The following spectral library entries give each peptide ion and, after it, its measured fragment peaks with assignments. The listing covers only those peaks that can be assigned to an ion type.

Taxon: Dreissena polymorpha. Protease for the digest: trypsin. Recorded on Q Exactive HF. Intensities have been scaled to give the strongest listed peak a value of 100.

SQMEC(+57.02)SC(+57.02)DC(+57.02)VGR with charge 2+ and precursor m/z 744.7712
104.053 4 M immonium
133.042 4 C(cam) immonium
175.118 5 y1
188.102 3 a2
199.071 11 b2-NH3
216.098 100 b2
232.140 26 y2
233.095 5 int(ME-CO)
261.092 11 int(ME)
331.209 6 y3
347.137 7 b3
491.238 32 y4
606.262 13 y5
766.296 21 y6
853.331 37 y7
996.335 5 y8-NH3
1013.361 52 y8
1124.385 5 y9-H2O
1142.401 46 y9
1273.448 47 y10
Match confidence: near certain

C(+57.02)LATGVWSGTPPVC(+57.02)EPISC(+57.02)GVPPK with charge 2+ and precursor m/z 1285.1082
244.165 18 y2
246.128 13 a2
274.122 13 b2
323.207 5 y3-H2O
341.218 93 y3
345.159 18 b3
446.206 5 b4
485.219 7 b5-H2O
503.223 8 b5
574.300 13 a6
583.254 19 int(PPVC(+57.02)E)
584.284 17 b6-H2O
602.297 16 b6
614.300 8 int(PISC(+57.02)GV)
744.371 12 y7
768.885 16 y14²⁺
770.363 6 b7-H2O
788.374 7 b7
875.402 7 b8
954.510 26 y9
1015.468 9 b10-H2O
1033.490 6 b10
1083.543 5 y10
1243.571 11 y11
1439.712 11 y13
1536.757 100 y14
1637.788 5 y15
1694.833 10 y16
1781.863 14 y17
1967.933 13 y18
Match confidence: very likely

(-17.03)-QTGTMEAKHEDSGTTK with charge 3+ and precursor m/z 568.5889
129.102 100 y1-H2O
130.086 27 y1-NH3
147.113 30 y1
185.092 25 a2
195.077 38 b2-H2O
213.086 9 b2
230.149 7 y2-H2O
233.095 15 int(TM)
248.162 12 y2
261.090 11 int(ME)
353.145 38 b4-H2O
371.156 40 b4
437.698 33 y8²⁺
493.260 29 y5
592.783 10 y11-H2O²⁺
601.786 14 y11²⁺
608.290 15 y6
667.303 9 y12²⁺
737.332 39 y7
874.387 50 y8
Match confidence: near certain